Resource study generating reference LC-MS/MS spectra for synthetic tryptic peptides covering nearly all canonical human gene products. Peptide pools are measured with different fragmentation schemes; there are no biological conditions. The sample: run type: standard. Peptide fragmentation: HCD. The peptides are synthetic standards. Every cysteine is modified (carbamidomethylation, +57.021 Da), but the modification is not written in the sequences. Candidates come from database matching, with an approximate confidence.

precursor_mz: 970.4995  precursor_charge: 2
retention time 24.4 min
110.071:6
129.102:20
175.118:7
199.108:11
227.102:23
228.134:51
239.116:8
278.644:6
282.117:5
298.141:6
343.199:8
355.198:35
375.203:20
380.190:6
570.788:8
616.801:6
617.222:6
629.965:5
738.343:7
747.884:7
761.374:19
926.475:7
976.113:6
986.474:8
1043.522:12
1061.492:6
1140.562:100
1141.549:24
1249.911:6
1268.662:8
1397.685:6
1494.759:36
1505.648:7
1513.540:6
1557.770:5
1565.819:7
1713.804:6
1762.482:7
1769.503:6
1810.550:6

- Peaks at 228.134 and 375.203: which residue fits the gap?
  The difference is 147.069, which corresponds to phenylalanine (F), residue mass 147.068.

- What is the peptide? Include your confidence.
  VQFAPEKPGPQPSAETTR (confidence 99%)

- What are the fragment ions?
  175.118	y(1)
761.374	y(7)
986.474	y(9)
1043.522	y(10)
1140.562	y(11)
570.788	y(11)++
1268.662	y(12)
1397.685	y(13)
1494.759	y(14)
747.884	y(14)++
1565.819	y(15)
228.134	b(2)
375.203	b(3)
199.108	internal PE-CO
227.102	internal PE
298.141	internal APE
355.198	internal PEK

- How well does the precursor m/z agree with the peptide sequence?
  The calculated m/z is 970.4972, so the error is +2.3 ppm.

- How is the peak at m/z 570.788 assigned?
  The ion observed at m/z 570.788 is y(11)++. It represents the last 11 residues (PGPQPSAETTR), charge 2+.